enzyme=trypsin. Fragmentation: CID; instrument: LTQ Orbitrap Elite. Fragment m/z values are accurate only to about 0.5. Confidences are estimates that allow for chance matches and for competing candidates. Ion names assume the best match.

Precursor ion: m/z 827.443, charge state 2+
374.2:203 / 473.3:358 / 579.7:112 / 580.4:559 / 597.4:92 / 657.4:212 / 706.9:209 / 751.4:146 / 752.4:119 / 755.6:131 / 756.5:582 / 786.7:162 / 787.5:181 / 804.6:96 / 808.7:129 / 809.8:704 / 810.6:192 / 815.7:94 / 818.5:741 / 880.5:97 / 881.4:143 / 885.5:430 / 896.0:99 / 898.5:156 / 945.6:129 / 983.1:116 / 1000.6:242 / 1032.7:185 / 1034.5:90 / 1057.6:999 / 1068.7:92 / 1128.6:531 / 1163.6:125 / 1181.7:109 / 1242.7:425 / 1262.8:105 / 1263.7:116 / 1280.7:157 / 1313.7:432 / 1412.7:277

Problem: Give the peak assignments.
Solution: 374.2 (y3 +LNK), 473.3 (y4 +V), 756.5 (y7 +PSV), 885.5 (y8 +E), 1000.6 (y9 +D), 1057.6 (y10 +G), 1128.6 (y11 +A), 1242.7 (y12 +N), 1313.7 (y13 +A), 657.4 (y13++), 1412.7 (y14 +V), 706.9 (y14++), 597.4 (b6), 898.5 (b9 +GDE), 1181.7 (b12 +PSV), 1280.7 (b13 +V), 580.4 (b6-NH3), 751.4 (b8-H2O), 880.5 (b9-H2O), 881.4 (b9-NH3), 1163.6 (b12-H2O), 1263.7 (b13-NH3), 818.5 (prec-H2O++)

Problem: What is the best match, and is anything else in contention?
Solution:
#1 QIVANAGDEPSVVLNK (0.99)